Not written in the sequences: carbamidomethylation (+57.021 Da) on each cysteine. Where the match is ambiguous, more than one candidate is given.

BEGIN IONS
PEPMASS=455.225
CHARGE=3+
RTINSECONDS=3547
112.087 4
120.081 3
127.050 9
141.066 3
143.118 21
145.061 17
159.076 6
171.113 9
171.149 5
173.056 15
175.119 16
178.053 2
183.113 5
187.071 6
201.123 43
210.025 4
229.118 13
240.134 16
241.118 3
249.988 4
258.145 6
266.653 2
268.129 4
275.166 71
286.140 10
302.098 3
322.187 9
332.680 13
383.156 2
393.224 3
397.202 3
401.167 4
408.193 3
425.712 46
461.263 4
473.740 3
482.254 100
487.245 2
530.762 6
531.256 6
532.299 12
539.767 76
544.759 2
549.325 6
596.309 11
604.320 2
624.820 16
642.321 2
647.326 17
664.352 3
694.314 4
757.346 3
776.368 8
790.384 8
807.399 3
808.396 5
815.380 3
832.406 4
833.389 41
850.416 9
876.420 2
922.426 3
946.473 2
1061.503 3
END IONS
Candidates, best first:
  N[Deamidated]GLDLGEDARFR (99%)
Calculated monoisotopic mass: 1362.6528 Da | Explained intensity: 87% | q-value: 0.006 | Source protein: Myosin-binding protein C, cardiac-type (Mybpc3, O70468) | Location: 1213-1224 | Residues whose order the peaks leave open: A9-R10
Interpreted peaks:
y8 2+ 482.254
y9 2+ 539.767
y4 2+ 275.166
y7 2+ 425.712
LD-CO internal 201.123
y7-NH3 833.389
GL-CO internal 143.118
a2 145.061
y5-NH3 647.326
y1 175.119
y11 2+ 624.820
b2 173.056
y5 2+ 332.680
LD internal 229.118
y4-NH3 532.299
y10 2+ 596.309
b3 286.140
y7 850.416
y2 322.187
GL internal 171.113
y6-NH3 776.368
y9-H2O 2+ 530.762
y9-NH3 2+ 531.256
y4 549.325
GE internal 187.071
GE-CO internal 159.076
a3 258.145
Imm-R-NH3 112.087
y3-NH3 461.263
b3-H2O 268.129
y7-H2O 832.406
b4 401.167
y6 2+ 397.202
y5 664.352
y8-NH3 2+ 473.740
GED internal 302.098
Imm-F 120.081
y9-NH3 1061.503
y8-NH3 946.473
y4-NH3 2+ 266.653
b4-H2O 383.156

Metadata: Organisms in this study: Acyrthosiphon pisum and Mus musculus. The sample: material: tissue membrane protein fraction (pooled TMT mix of six tissues); tmt channels: kidney, heart, brain, liver, brown adipose tissue, white adipose tissue (2 replicates each), tissue mixture; extract: SDC-ACE enriched de-palmitoylated peptides; method: TMTpro labelling, high pH RP fractionation, Orbitrap Exploris 480, HCD; fraction: high pH fraction 01. Protein digestion was performed with trypsin. The spectra were recorded with HCD fragmentation.